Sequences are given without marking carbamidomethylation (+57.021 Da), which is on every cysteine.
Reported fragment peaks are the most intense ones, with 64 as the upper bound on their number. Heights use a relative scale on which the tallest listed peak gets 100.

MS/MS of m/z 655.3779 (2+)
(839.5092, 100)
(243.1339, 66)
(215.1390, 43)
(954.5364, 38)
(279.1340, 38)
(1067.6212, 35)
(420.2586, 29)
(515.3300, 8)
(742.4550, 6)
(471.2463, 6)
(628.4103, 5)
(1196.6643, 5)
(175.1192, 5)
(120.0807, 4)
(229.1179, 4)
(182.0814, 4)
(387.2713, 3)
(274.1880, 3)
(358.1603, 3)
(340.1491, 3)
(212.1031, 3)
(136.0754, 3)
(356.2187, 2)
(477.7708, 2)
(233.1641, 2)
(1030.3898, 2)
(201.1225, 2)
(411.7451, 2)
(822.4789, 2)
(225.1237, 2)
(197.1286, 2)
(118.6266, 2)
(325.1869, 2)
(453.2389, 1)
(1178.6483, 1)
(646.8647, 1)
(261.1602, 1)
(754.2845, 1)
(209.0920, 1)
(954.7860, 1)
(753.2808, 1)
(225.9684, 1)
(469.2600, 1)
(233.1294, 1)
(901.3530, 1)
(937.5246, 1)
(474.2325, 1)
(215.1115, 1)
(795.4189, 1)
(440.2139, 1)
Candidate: LEIDPNIQIVR (confident, 99%)
Modified residues: none
Molecular formula: C58H100N16O18
Precursor error: +0.8 ppm
Matched intensity: 85%
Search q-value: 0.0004
Assignments: 175.1192 (y1) | 201.1225 (internal ID-CO) | 212.1031 (internal PN) | 215.1390 (a2) | 225.1237 (b2-H2O) | 229.1179 (internal ID) | 243.1339 (b2) | 274.1880 (y2) | 325.1869 (internal PNI) | 340.1491 (internal EID-H2O) | 356.2187 (b3) | 358.1603 (internal EID) | 387.2713 (y3) | 411.7451 (y7-NH3^2) | 420.2586 (y7^2) | 440.2139 (internal IDPN) | 453.2389 (b4-H2O) | 469.2600 (y8-NH3^2) | 471.2463 (b4) | 477.7708 (y8^2) | 515.3300 (y4) | 628.4103 (y5) | 646.8647 (precursor-NH3^2) | 742.4550 (y6) | 795.4189 (b7) | 822.4789 (y7-NH3) | 839.5092 (y7) | 954.5364 (y8) | 1067.6212 (y9) | 1178.6483 (y10-H2O) | 1196.6643 (y10)

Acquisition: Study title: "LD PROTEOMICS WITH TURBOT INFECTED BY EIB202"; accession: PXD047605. The biological material was derived from Scophthalmus maximus. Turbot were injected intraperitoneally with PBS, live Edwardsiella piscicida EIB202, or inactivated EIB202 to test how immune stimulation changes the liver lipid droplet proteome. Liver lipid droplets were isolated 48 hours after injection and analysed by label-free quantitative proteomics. Protease used: trypsin. Note that the data were acquired on Q Exactive HF with HCD fragmentation.